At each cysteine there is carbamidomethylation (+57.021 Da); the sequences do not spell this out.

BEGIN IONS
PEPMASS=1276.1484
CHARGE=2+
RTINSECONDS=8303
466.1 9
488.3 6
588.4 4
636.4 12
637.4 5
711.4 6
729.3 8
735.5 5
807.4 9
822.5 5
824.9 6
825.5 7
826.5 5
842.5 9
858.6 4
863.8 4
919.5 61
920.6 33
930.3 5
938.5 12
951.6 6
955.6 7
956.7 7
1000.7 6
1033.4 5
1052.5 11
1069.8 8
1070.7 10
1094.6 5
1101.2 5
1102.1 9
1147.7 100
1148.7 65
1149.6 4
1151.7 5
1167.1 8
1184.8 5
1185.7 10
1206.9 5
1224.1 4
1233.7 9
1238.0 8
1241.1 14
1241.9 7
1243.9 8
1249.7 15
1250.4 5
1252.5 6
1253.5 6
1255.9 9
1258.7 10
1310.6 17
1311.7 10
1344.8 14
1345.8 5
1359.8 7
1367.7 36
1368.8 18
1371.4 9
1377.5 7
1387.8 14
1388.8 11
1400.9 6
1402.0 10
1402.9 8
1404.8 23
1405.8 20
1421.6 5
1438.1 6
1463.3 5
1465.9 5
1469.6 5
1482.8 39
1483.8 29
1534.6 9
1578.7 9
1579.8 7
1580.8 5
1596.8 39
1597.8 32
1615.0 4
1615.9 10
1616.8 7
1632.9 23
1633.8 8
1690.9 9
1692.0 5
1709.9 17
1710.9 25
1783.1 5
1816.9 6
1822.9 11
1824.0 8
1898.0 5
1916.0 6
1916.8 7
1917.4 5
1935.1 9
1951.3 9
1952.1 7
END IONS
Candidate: MLNEIQILNN[+0.9840]GYPMPSVGLGVYK (firm, 98%)
Modified residues: deamidation on N10 | Elemental formula: C115H183N27O34S2 | Calculated monoisotopic mass: 2550.2862 Da
Fragment annotation:
ion	m/z
y6	636.4
y7	735.5
y8	822.5
y9	919.5
y11	1147.7
y12	1310.6
y13	1367.7
y14	1482.8
y15	1596.8
y16	1709.9
y17	1822.9
b4	488.3
b6	729.3
b7	842.5
b8	955.6
b10	1184.8
b12	1404.8
b14	1632.9
b16	1816.9
b17	1916.0
y15-H2O	1578.7
b6-H2O	711.4
b7-NH3	825.5
b8-NH3	938.5
b9-NH3	1052.5
b14-NH3	1615.9
b17-H2O	1898.0
y6 isotope	637.4
b7-NH3 isotope	826.5
y9 isotope	920.6
y11 isotope	1148.7
y12 isotope	1311.7
y13 isotope	1368.8
b12 isotope	1405.8
y14 isotope	1483.8
y15 isotope	1597.8
b14-NH3 isotope	1616.8
b14 isotope	1633.8
y17 isotope	1824.0

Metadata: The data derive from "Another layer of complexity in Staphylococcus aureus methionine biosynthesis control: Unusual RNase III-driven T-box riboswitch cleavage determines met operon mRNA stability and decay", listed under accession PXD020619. Sample source (organism): Staphylococcus aureus subsp. aureus str. Newman. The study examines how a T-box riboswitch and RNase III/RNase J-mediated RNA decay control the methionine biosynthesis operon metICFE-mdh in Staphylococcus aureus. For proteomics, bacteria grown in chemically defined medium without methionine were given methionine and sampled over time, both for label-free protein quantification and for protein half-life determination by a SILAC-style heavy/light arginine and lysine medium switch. Recorded for this sample: strain: Newman; material: cells; medium: chemically defined medium without methionine; treatment: methionine addition after methionine deprivation; dose: 10 mM methionine; time: 240 min after methionine addition; method: Orbitrap Elite, label-free. The digesting enzyme was trypsin. Fragmentation technique: CID. The fragment scans are low resolution (about ±0.5 m/z).